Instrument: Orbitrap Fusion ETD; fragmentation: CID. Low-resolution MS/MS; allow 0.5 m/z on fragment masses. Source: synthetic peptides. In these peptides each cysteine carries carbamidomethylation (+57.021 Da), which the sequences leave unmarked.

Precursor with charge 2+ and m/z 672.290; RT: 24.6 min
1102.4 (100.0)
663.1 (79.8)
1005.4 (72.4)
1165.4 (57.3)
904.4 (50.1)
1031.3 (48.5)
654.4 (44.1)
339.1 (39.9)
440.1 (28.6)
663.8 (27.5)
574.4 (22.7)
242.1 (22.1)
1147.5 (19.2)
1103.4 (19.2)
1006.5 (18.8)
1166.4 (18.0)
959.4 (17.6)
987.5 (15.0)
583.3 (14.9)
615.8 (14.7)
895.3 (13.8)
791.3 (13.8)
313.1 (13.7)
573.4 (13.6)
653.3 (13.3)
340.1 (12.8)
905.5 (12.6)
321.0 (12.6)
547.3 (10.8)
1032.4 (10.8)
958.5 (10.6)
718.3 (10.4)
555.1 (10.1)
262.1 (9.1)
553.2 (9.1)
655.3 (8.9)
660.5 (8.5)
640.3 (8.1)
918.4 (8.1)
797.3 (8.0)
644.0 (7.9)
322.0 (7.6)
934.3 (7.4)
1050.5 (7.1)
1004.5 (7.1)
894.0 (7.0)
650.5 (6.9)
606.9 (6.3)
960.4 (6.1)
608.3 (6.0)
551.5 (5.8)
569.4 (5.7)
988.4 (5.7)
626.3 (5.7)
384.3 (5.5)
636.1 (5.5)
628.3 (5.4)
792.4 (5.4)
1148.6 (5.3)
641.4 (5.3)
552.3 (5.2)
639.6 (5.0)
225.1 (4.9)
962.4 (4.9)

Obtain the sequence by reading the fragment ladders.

The precursor ion (m/z 672.290, charge 2+) has a neutral mass of 1342.565 Da.

y series, read from the C-terminus, starting from water plus a proton (19.018):
y2 339.1: +320.1 = possibly C(+57.02) + C(+57.02)
y3 440.1: +101.0 = T
y4 553.2: +113.1 = L/I
y6 797.3: +244.1 = a gap, perhaps D + E, or F + P, or L/I + M, or M(+15.99) + P
y7 934.3: +137.0 = H
y8 1031.3: +97.0 = P
y9 1102.4: +71.1 = A
What is left from the last y ion to MH+: 241.2 = a gap, perhaps K/Q + L/I

b ions read from the N-terminal end; the starting point is a proton (1.007):
b2 242.1: +241.1 = a gap, perhaps K/Q + L/I
b3 313.1: +71.0 = A
b5 547.3: +234.2 = a gap, perhaps A + Y, or F + S, or H + P, or M(+15.99) + S
b7 791.3: +244.0 = a gap, perhaps D + E, or F + P, or L/I + M, or M(+15.99) + P
b8 904.4: +113.1 = L/I
b9 1005.4: +101.0 = T
b10 1165.4: +160.0 = C(+57.02)
Going from the last b ion to the whole peptide (MH+ minus water): 160.2 = C(+57.02)

Putting the steps together: [gap 241.1]APH[gap 244.0]LTCC. This is not a full sequence. L is written for L/I.

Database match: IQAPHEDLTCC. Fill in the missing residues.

Gap 241.1 -> IQ (241.143)
Gap 244.0 -> ED (244.070)
Whole peptide: calculated 1342.565 Da, measured 1342.565.

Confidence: confident
Identified fragments:
m/z 225.1: b_2-NH3
m/z 242.1: b_2
m/z 313.1: b_3
m/z 321.0: y_2-H2O
m/z 339.1: y_2
m/z 440.1: y_3
m/z 547.3: b_5
m/z 553.2: y_4
m/z 583.3: b_10^2+
m/z 615.8: y_10^2+
m/z 663.1: precursor-H2O^2+
m/z 791.3: b_7
m/z 792.4: b_7 isotope
m/z 797.3: y_6
m/z 904.4: b_8
m/z 905.5: b_8 isotope
m/z 934.3: y_7
m/z 987.5: b_9-H2O
m/z 1005.4: b_9
m/z 1006.5: b_9 isotope
m/z 1031.3: y_8
m/z 1032.4: y_8 isotope
m/z 1102.4: y_9
m/z 1103.4: y_9 isotope
m/z 1147.5: b_10-H2O
m/z 1165.4: b_10
m/z 1166.4: b_10 isotope